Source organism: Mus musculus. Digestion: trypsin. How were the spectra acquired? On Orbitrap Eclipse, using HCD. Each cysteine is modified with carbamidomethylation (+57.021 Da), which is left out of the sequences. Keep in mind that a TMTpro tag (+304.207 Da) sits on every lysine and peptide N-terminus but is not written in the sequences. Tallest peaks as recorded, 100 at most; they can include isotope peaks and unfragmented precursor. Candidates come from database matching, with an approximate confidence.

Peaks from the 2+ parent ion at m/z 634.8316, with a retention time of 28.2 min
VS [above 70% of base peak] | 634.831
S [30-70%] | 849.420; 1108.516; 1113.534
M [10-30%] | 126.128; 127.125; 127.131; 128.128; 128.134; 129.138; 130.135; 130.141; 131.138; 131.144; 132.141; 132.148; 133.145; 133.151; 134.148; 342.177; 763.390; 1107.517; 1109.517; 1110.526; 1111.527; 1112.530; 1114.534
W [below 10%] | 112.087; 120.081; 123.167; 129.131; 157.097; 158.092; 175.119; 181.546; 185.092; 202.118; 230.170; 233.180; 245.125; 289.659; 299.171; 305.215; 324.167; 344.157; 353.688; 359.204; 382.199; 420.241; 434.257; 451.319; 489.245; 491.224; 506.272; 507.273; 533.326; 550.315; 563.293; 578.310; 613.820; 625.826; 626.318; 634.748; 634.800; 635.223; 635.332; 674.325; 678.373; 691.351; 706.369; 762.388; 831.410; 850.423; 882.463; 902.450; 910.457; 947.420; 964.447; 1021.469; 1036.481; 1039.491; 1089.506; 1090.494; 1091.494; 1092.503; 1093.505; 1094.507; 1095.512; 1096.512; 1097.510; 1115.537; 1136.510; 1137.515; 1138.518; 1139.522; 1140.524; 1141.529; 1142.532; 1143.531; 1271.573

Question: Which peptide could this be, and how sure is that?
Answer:
- DSAQGFPSR | near certain

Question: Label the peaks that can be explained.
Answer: 112.087 (imm. R-NH3); 120.081 (imm. F); 126.128 (reporter); 127.125 (reporter); 127.131 (reporter); 128.128 (reporter); 128.134 (reporter); 129.131 (reporter); 129.138 (reporter); 130.135 (reporter); 130.141 (reporter); 131.138 (reporter); 131.144 (reporter); 132.141 (reporter); 132.148 (reporter); 133.145 (reporter); 133.151 (reporter); 134.148 (reporter); 157.097 (PS-CO internal); 158.092 (y1-NH3); 175.119 (y1); 185.092 (PS internal); 245.125 (y2-NH3); 305.215 (whole tag); 342.177 (y3-NH3); 344.157 (SAQG internal); 359.204 (y3); 420.241 (b1); 489.245 (y4-NH3); 506.272 (y4); 507.273 (b2); 550.315 (a3); 563.293 (y5); 578.310 (b3); 625.826 (precursor-H2O²⁺); 626.318 (precursor-NH3²⁺); 634.831 (precursor²⁺); 635.332 (precursor²⁺ M+1); 674.325 (y6-NH3); 678.373 (a4); 691.351 (y6); 706.369 (b4); 762.388 (y7); 763.390 (b5); 831.410 (y8-H2O); 849.420 (y8); 850.423 (y8 M+1); 882.463 (a6); 910.457 (b6)

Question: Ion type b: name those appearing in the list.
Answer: b1, b2, b3, b4, b5 and b6.

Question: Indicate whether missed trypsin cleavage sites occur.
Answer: Zero missed sites.

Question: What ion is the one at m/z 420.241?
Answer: The ion b1 accounts for m/z 420.241: the first residue (D), charge 1+.

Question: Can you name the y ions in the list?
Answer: y1, y3, y4, y5, y6, y7 and y8.